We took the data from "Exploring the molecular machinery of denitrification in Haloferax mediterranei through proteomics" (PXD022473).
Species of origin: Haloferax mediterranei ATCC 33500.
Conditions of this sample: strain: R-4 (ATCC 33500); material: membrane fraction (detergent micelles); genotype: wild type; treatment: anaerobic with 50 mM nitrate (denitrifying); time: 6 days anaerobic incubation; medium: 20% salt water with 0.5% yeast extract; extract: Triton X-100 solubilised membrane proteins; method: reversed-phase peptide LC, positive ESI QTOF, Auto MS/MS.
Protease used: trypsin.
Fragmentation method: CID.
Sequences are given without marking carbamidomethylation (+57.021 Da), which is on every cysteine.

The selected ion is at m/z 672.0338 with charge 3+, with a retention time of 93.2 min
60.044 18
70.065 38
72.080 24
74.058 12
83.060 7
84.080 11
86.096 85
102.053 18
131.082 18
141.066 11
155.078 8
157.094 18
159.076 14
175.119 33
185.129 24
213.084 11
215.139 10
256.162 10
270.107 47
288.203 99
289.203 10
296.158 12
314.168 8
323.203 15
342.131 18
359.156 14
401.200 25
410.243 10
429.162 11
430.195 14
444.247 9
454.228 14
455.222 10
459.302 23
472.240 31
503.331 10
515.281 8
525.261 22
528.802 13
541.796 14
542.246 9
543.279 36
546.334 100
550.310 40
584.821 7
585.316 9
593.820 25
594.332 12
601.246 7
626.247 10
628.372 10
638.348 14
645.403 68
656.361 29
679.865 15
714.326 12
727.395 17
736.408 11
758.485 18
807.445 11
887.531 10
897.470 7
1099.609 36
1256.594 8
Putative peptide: ASEIAALATSPDELVSK(carb)IR (0.90)
Modified residues: carbamylation on K17 | Formula: C86H148N24O31 | Precursor error: +2.6 ppm | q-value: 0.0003 | Species: Haloferax mediterranei
Assignments: 175.119 -> y1, 288.203 -> y2, 459.302 -> y3, 546.334 -> y4, 645.403 -> y5, 323.203 -> y5(2+), 758.485 -> y6, 887.531 -> y7, 1099.609 -> y9, 550.310 -> y9(2+), 593.820 -> y10(2+), 679.865 -> y12(2+), 736.408 -> y13(2+), 807.445 -> y15(2+), 159.076 -> b2, 401.200 -> b4, 472.240 -> b5, 543.279 -> b6, 656.361 -> b7, 727.395 -> b8, 1256.594 -> b13, 628.372 -> y5-17, 541.796 -> y9-17(2+), 584.821 -> y10-18(2+), 585.316 -> y10-17(2+), 141.066 -> b2-18, 270.107 -> b3-18, 454.228 -> b5-18, 525.261 -> b6-18, 638.348 -> b7-18, 897.470 -> b10-18, 131.082 -> a2, 444.247 -> a5, 515.281 -> a6, 185.129 -> int. IA, 296.158 -> int. EIA-18, 314.168 -> int. EIA, 342.131 -> int. PDE, 429.162 -> int. SPDE, 60.044 -> S immonium, 70.065 -> P immonium, 72.080 -> V immonium, 86.096 -> L/I immonium